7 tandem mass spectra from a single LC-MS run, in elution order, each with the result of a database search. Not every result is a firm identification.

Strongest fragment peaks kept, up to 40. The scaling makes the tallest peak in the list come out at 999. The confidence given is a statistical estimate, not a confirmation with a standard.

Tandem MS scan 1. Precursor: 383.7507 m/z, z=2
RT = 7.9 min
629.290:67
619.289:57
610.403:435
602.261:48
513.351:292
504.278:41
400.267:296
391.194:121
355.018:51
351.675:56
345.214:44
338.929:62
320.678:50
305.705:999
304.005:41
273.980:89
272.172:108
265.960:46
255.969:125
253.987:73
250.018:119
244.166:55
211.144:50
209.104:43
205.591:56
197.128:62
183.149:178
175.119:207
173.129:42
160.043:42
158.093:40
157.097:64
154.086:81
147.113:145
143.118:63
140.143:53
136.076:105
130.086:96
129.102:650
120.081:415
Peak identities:
- 175.119: y1
- 272.172: y2
- 400.267: y3
- 513.351: y4
- 610.403: y5
- 305.705: y5²⁺
- 157.097: b2
- 158.093: y1-NH3
- 129.102: a2
- 183.149: internal PL-CO
- 197.128: internal VP
- 211.144: internal PL
Potential peptides:
1. GVPLKPR, probability 0.95
Theoretical neutral mass: 765.4861 Da
Backbone bonds with an ion: 5 of 6
Precursor neutral mass: 765.487 Da

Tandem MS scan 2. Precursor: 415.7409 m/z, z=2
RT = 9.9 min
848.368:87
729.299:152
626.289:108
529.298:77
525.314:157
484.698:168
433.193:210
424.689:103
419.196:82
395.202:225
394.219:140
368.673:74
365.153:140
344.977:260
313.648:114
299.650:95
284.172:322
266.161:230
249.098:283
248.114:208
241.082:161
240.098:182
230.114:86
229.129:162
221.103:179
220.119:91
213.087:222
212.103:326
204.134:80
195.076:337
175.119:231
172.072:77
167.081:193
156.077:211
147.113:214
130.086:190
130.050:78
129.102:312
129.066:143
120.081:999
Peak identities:
- 147.113: y1
- 204.134: y2
- 172.072: b2
- 129.102: y1-H2O
- 130.086: y1-NH3
- 529.298: y5-NH3
- 395.202: b4-H2O
Potential peptides:
1. NGIQTIGK, probability 0.90
Theoretical neutral mass: 829.4658 Da
Backbone bonds with an ion: 3 of 7
Precursor neutral mass: 829.467 Da

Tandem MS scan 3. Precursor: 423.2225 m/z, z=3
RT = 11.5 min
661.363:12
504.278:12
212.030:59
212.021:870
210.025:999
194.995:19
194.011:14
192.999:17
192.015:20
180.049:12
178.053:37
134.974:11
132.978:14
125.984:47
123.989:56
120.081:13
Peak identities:
- 504.278: y4
- 120.081: Imm-F
Potential peptides:
1. HHQTFLESIR, probability 0.60
2. something unlisted, probability 0.40
Precursor neutral mass: 1266.646 Da

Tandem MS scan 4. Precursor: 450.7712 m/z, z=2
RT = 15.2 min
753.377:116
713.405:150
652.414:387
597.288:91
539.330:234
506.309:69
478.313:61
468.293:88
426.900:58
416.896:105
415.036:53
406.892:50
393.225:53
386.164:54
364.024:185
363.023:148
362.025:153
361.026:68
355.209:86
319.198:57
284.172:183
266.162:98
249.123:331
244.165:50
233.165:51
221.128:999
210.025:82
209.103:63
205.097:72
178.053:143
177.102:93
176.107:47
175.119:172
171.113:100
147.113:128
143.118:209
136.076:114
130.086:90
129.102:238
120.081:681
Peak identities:
- 147.113: y1
- 284.172: y2
- 355.209: y3
- 468.293: y4
- 539.330: y5
- 652.414: y6
- 249.123: b2
- 129.102: y1-H2O
- 130.086: y1-NH3
- 266.162: y2-H2O
- 221.128: a2
- 209.103: internal AH
- 393.225: internal ALAH
- 120.081: Imm-F
Potential peptides:
1. TFLALAHK, probability 0.99
Theoretical neutral mass: 899.5229 Da
Backbone bonds with an ion: 6 of 7
Precursor neutral mass: 899.528 Da

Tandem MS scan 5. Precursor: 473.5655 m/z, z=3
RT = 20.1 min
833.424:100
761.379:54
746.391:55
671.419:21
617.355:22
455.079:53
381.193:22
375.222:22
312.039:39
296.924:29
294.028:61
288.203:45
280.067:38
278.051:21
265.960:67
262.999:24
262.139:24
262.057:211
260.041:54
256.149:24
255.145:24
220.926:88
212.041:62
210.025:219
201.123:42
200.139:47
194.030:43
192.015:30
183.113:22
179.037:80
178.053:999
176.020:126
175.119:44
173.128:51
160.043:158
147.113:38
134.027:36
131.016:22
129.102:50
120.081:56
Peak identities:
- 175.119: y1
- 288.203: y2
- 761.379: y6
- 381.193: y6²⁺
- 200.139: a2
Potential peptides:
1. NLDDSIDDDKLR, probability 0.90
Theoretical neutral mass: 1417.6685 Da
Backbone bonds with an ion: 3 of 11
Precursor neutral mass: 1417.675 Da
Likely interfering peptide: LSEELLDK [z=2] - y1 147.113, b2 201.123, y2 262.139, y3 375.222, y5 617.355, y6 746.391, y7 833.424

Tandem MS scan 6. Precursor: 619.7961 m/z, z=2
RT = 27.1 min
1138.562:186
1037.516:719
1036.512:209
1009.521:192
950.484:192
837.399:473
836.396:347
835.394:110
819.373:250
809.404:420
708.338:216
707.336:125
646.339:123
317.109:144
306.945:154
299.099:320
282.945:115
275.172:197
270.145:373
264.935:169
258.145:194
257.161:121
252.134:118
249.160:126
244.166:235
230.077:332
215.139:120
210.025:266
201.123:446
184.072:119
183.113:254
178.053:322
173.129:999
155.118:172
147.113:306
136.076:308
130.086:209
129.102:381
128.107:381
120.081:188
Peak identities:
- 147.113: y1
- 275.172: y2
- 646.339: y5
- 809.404: y6
- 1009.521: y8
- 230.077: b2
- 317.109: b3
- 129.102: y1-H2O
- 130.086: y1-NH3
- 257.161: y2-H2O
- 258.145: y2-NH3
- 299.099: b3-H2O
- 136.076: Imm-Y
Potential peptides:
1. NDSIYEELQK, probability 0.90
Theoretical neutral mass: 1237.5826 Da
Backbone bonds with an ion: 6 of 9
Precursor neutral mass: 1237.578 Da

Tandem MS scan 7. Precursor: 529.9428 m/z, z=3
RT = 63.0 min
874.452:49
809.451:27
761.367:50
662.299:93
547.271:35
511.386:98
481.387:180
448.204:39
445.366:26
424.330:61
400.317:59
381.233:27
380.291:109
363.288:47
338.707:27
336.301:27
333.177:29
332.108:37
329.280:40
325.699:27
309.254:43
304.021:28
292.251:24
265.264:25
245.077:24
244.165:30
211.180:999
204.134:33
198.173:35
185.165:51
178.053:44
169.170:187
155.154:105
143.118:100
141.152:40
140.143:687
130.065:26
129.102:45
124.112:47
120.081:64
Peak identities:
- 204.134: y2
- 333.177: y3
- 448.204: y4
- 547.271: y5
- 662.299: y6
- 761.367: y7
- 874.452: y8
- 129.102: y1-H2O
- 143.118: a2
Potential peptides:
1. GLSDELVLVDVDEGK, probability 0.90
Theoretical neutral mass: 1586.8039 Da
Backbone bonds with an ion: 7 of 14
Precursor neutral mass: 1586.807 Da

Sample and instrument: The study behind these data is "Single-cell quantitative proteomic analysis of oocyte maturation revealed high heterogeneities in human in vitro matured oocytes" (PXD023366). The material is from Homo sapiens. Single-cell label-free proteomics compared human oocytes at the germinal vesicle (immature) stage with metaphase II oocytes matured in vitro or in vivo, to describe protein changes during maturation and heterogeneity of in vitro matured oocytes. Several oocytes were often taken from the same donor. Sample details: material: oocyte (single cell); time: germinal vesicle stage; treatment: none (immature). Digested with trypsin. The fragmentation method was HCD, and the measurements were made on Q Exactive HF.